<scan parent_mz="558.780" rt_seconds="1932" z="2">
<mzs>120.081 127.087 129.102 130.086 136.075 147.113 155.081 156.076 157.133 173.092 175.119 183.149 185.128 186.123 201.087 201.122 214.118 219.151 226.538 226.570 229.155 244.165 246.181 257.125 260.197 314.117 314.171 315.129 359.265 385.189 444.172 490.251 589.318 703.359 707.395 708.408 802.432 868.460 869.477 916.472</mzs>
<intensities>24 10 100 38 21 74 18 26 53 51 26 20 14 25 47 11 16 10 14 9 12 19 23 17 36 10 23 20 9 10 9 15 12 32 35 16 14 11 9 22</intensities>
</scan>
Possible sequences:
- AENVNVDDIK (99%)
Calculated mass: 1115.5459 Da | Source protein: Histidine--tRNA ligase (hisS, H9UEH2) | Neutral mass: 1115.545 Da | Stretches of unproven order: A1-E2
Peak annotations: 129.10 y1-H2O, 130.09 y1-NH3, 147.11 y1, 173.09 a2, 201.09 b2, 260.20 y2, 315.13 b3, 444.17 internal NVDD, 490.25 y4, 589.32 y5, 703.36 y6, 802.43 y7, 916.47 y8

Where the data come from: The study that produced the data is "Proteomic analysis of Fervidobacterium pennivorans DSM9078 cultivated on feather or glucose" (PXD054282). The sample material stems from Fervidobacterium pennivorans DSM 9078. Recorded for this sample: strain: DSM 9078; genome: CP003260. Protein cleavage by trypsin. Spectra from Orbitrap Exploris 480.